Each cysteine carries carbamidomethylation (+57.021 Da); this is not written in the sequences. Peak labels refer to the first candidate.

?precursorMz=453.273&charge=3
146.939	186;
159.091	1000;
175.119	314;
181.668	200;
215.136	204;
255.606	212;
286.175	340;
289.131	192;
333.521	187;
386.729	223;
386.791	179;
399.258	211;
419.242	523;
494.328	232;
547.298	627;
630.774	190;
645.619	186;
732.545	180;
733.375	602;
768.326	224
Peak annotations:
* 159.09 = imm W
* 547.30 = y4
* 733.38 = y5
* 419.24 = y3
* 286.18 = int. TLA
* 175.12 = y1
* 494.33 = b5-H2O
* 399.26 = b4
* 215.14 = b2
* 289.13 = y2-NH3
Candidate peptides:
1) LTLALIWQLMR 99%
Modifications: none; Chemical formula: C64H108N16O14S; Calculated mass: 1356.7952 Da; Matched intensity: 68%; Bond coverage: 6 of 10; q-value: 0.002; Protein match: Plastin-2 (LCP1, P13796); Location: 490-500; Species: Homo sapiens; Specificity: one end was not made by the enzyme; Residues whose order the peaks leave open: L1-T2, L3-A4, L9-M10

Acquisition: Organism of origin: Homo sapiens. The sample: material: L-PRF conditioned medium; extract: conditioned medium, 3 kDa ultrafiltration. Proteolysis was carried out with trypsin. Measured on LTQ Orbitrap Elite (HCD).